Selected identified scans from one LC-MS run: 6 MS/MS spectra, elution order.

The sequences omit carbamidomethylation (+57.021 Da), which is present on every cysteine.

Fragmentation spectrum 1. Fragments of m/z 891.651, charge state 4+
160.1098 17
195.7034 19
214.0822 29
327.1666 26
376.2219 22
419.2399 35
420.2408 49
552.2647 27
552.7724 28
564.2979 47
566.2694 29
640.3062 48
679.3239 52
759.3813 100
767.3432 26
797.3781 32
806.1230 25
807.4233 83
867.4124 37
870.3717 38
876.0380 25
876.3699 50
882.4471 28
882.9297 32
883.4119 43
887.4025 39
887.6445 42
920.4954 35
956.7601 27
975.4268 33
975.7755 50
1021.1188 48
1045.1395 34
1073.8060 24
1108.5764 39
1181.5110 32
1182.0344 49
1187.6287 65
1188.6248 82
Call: GSSLSAHGPEAHATETHCHETEESTIKDSTTQK
Probability: 90%
Modifications: only the fixed ones; Protein: Monocarboxylate transporter 5 (SLC16A4, O15374)
What each peak is: b3-H2O 214.08, b4-H2O 327.17, y3 376.22, y5 564.30, b12++ 566.27, b7 640.31, y6 679.32, b16++ 767.34, y7 807.42, y15++ 867.41, precursor-NH3++++ 887.40, y8 920.50, y26+++ 975.43, y27+++ 1021.12, y29+++ 1073.81, y10 1108.58, y20++ 1181.51

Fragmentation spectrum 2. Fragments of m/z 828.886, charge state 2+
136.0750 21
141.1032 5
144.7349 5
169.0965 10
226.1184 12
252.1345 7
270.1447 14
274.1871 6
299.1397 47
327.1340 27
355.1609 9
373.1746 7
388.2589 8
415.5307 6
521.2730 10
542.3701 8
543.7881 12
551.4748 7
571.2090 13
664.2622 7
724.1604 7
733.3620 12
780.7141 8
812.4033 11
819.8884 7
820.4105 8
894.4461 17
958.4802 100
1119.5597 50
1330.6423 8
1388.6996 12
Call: YYEDKPQGGACAGLK
Probability: 90%
Modifications: only the fixed ones; Protein: Cytochrome c oxidase assembly factor 5 (COA5, Q86WW8)
What each peak is: Y immonium 136.08, int(PQ) 226.12, a2 299.14, b2 327.13, int(EDK-H2O) 355.16, int(EDK) 373.17, y4 388.26, y11++ 543.79, b4 571.21, y8 733.36, precursor-H2O++ 819.89, y10 958.48, y13 1330.64

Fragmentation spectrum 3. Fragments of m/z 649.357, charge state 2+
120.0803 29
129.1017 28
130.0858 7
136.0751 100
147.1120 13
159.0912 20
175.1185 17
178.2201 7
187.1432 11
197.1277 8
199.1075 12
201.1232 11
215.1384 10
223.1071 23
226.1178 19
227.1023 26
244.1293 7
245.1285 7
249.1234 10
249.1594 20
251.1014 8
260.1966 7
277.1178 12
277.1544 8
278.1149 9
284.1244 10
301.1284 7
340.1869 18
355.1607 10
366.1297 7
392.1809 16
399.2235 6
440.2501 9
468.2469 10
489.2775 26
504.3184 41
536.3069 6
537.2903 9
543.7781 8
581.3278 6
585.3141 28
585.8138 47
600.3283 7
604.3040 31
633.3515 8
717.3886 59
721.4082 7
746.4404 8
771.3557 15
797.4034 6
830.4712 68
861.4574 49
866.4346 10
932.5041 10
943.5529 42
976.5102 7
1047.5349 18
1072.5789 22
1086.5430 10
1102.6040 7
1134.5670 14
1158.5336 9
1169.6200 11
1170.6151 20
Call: AGPELLLDSNIR
Probability: 99%
Modifications: none; Protein: ER membrane protein complex subunit 3 (EMC3, Q9P0I2)
What each peak is: y1 175.12, b3 226.12, int(GPE) 284.12, int(PEL) 340.19, b4 355.16, a5 440.25, b5 468.25, y4 489.28, b6 581.33, y5 604.30, y6 717.39, y7 830.47, y8 943.55
Likely interfering peptide: YSDADIEPFLK (2+), giving y1 147.11, b2 251.10, y2 260.20, b3 366.13, y4 504.32, y6 746.44, y8 932.50, y9 1047.53, y10 1134.57

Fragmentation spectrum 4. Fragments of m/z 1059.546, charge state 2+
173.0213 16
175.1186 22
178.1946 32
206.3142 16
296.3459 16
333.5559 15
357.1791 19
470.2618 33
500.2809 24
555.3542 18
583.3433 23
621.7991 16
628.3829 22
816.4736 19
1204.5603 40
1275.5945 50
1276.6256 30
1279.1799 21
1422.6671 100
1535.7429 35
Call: ILGADLIFACGETEKPEVR
Probability: 90%
Modifications: only the fixed ones; Protein: Microtubule-actin cross-linking factor 1, isoforms 6/7 (MACF1, O94854)
What each peak is: y1 175.12, int(LGAD) 357.18, b5 470.26, y4 500.28, b6 583.34, y5 628.38, y10 1204.56, y11 1275.59, y12 1422.67, y13 1535.74

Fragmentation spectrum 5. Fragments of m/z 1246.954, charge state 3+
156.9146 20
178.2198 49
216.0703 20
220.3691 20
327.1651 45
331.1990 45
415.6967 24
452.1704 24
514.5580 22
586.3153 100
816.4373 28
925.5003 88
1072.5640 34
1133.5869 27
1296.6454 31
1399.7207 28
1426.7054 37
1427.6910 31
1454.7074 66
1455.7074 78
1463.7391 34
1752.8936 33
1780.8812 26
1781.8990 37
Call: SAPLYQRPGYYSAPQTPLSPTPM[Oxidation]FFPLEPSAPSK
Probability: 90%
Modifications: oxidation on M23; Protein: Bestrophin-1 (BEST1, O76090)
What each peak is: int(PQT) 327.17, y3 331.20, y6 586.32, b7 816.44, y9 925.50, y10 1072.56, b10 1133.59, b11 1296.65, y13-CH4SO 1399.72, b13 1454.71, b13 isotope 1455.71, y13 1463.74, b16 1780.88, y32-H2O++ 1781.90

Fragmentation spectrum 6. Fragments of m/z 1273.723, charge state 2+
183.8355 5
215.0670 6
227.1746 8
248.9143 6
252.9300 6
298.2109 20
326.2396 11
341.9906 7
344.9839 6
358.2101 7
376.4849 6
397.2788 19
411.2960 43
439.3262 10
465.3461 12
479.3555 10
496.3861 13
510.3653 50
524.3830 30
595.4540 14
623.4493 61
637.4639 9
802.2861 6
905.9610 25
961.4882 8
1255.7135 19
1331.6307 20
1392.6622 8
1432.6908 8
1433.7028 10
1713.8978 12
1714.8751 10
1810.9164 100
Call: LLALLVIPPAITPGTDQLGMFTHK
Probability: 90%
Modifications: none; Protein: Chitinase domain-containing protein 1 (CHID1, Q9BWS9)
What each peak is: b2 227.17, b3 298.21, int(ALLV) 397.28, b4 411.30, int(LLVI) 439.33, a5 496.39, b5 524.38, a6 595.45, b6 623.45, y17++ 905.96, y8 961.49, y12 1331.63, y13 1432.69, y13 isotope 1433.70, y17 1810.92

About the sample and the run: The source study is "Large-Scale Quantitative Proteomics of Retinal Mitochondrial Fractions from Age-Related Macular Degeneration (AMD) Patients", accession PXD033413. Sampled organism(s): Homo sapiens. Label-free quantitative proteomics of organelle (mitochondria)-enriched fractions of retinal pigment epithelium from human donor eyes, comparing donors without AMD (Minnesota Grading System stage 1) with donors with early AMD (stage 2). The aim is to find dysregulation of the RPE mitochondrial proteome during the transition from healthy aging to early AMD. The sample: material: retinal pigment epithelium, organelle-enriched fraction; clinical group: no AMD (Minnesota Grading System stage 1). The proteins underwent trypsin digestion. Source instrument: Orbitrap Fusion Lumos.